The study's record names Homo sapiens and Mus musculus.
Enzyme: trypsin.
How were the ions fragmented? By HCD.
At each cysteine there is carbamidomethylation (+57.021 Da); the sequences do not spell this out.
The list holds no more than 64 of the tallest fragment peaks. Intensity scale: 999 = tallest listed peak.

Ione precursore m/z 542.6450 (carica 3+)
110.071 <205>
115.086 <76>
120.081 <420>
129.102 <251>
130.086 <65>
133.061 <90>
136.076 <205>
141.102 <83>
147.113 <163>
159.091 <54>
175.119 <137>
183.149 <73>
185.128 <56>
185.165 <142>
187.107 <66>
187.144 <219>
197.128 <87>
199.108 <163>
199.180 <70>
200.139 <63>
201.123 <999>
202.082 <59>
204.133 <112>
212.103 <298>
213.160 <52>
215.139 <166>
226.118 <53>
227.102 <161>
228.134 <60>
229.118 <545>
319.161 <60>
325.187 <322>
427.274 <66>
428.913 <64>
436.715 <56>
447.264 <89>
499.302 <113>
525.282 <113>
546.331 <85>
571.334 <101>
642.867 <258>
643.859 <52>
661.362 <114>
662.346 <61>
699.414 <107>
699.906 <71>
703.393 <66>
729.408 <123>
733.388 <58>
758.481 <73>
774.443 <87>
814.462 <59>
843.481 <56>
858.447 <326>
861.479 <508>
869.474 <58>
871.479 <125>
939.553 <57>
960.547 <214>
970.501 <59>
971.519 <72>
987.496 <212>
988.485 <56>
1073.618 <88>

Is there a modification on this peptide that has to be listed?
No.

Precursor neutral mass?
1624.913 Da, which is the difference m/z − 1.00728 multiplied by 3.

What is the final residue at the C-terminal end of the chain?
K, lysine.

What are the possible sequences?
DILPNLVSLDVSGRK (0.99)

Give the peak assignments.
147.113	y1
447.264	y4
546.331	y5
661.362	y6
774.443	y7
861.479	y8
960.547	y9
642.867	y12++
428.913	y12+++
699.414	y13++
229.118	b2
129.102	y1-H2O
130.086	y1-NH3
201.123	a2
325.187	int LPN